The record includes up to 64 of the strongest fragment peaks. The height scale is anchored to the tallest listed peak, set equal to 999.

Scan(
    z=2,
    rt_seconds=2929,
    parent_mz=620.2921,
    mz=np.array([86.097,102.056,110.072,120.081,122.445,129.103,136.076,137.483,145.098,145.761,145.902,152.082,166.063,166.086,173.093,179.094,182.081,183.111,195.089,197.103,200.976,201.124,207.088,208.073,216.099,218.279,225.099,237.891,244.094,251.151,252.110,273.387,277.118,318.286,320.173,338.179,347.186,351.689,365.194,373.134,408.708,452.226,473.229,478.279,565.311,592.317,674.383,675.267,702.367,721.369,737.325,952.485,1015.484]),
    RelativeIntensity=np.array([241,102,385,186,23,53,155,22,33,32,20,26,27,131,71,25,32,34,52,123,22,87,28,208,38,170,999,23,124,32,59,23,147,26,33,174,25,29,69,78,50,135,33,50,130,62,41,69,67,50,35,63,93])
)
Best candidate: SHLNIHNEEF
Assignment confidence: 99%
Modified residues: none; Molecular formula: C54H78N16O18; Calculated monoisotopic mass: 1238.5680 Da; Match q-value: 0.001; From protein: Zinc finger protein 462 (ZNF462, Q96JM2); Protein positions: 1909-1918; Taxon: Homo sapiens; Neutral mass: 1238.570 Da
Peak identities:
- immonium L/I, 86.097
- immonium E, 102.056
- immonium H, 110.072
- immonium F, 120.081
- y1, 166.086
- a2, 197.103
- b2-H2O, 207.088
- internal-NE-CO, 216.099
- b2, 225.099
- internal-NE, 244.094
- internal-HL, 251.151
- internal-HN, 252.110
- y2-H2O, 277.118
- b3-H2O, 320.173
- b3, 338.179
- b6^2, 351.689
- internal-HLN, 365.194
- internal-NEE, 373.134
- b7^2, 408.708
- b4, 452.226
- b8^2, 473.229
- internal-HLNI, 478.279
- b5, 565.311
- y5, 675.267
- b6, 702.367
- y8, 1015.484

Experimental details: The sample derives from Homo sapiens. The sample: extract: MHC class I immunoprecipitated peptides. The peptides were not produced by a protease digestion step. What were the spectra measured on? orbitrap.